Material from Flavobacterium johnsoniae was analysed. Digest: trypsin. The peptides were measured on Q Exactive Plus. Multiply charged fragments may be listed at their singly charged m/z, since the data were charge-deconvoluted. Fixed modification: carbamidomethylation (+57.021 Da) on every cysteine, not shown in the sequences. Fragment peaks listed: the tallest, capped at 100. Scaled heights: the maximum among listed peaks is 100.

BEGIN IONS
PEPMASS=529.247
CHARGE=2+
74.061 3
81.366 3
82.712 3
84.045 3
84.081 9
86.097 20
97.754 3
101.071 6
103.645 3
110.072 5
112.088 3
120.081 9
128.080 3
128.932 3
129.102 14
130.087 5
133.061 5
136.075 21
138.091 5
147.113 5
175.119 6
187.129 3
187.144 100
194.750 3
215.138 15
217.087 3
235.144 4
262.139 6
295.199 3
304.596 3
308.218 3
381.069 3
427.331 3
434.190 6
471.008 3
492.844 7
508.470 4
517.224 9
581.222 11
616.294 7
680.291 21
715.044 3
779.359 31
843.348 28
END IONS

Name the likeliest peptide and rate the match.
{"TLYVM(+15.99)GDDK": "firm"}

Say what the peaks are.
y1 (147.113) | y2 (262.139) | y4 (434.190) | y5 (581.222) | y6 (680.291) | y7 (843.348) | b2 (215.138) | y1-H2O (129.102) | y1-NH3 (130.087) | y5-CH4SO (517.224) | y6-CH4SO (616.294) | y7-CH4SO (779.359) | a1 (74.061) | a2 (187.144) | immonium K-NH3 (84.081) | immonium L/I (86.097) | immonium Y (136.075)

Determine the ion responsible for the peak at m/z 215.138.
Ion b2 is the peak at m/z 215.138: the first 2 residues (TL), charge 1+.

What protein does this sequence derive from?
Flagellin biosynthesis protein FlgD (BKM63_19675, A0A1J7CKK8), residues 58 to 66.